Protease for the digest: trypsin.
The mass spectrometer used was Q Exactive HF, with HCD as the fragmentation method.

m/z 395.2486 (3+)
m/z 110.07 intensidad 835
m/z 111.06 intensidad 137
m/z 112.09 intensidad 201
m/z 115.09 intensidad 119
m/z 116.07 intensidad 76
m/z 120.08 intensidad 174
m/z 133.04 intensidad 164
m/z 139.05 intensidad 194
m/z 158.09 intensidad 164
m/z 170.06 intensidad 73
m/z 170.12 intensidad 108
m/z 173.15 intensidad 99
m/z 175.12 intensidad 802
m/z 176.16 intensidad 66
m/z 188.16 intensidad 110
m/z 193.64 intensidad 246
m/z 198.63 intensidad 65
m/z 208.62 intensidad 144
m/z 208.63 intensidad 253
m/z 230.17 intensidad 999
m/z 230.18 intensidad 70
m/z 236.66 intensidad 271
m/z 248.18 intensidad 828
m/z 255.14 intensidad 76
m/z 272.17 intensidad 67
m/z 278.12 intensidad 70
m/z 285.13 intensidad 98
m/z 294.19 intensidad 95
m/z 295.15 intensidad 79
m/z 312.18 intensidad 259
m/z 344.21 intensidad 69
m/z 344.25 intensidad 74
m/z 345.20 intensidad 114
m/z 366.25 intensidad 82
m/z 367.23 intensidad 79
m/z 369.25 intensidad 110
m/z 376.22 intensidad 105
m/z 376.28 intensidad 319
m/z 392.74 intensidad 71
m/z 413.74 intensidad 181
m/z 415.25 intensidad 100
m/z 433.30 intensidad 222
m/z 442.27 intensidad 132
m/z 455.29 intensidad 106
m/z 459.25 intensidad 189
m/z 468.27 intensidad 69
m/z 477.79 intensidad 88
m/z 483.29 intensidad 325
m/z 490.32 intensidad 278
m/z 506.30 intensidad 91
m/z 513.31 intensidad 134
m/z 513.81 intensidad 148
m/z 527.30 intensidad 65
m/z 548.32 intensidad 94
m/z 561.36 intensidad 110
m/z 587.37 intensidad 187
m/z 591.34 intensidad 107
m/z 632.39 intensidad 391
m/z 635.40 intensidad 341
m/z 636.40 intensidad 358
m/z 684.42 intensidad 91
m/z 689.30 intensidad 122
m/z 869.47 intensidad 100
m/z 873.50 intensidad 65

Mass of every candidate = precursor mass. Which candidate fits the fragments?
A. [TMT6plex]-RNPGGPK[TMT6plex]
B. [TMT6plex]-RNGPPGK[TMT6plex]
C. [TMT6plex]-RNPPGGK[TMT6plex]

It's C: [TMT6plex]-RNPPGGK[TMT6plex]. Matched ions (b and y): 5 for A, 5 for B and 8 for C.

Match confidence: 99%
Peak annotations:
- immonium R-NH3, 112.09
- b1^2, 193.64
- cleaved tag, 230.17
- y4^2, 294.19
- b5^2, 376.22
- y1, 376.28
- y2, 433.30
- b2-NH3, 483.29
- y3, 490.32
- y4, 587.37
- y5, 684.42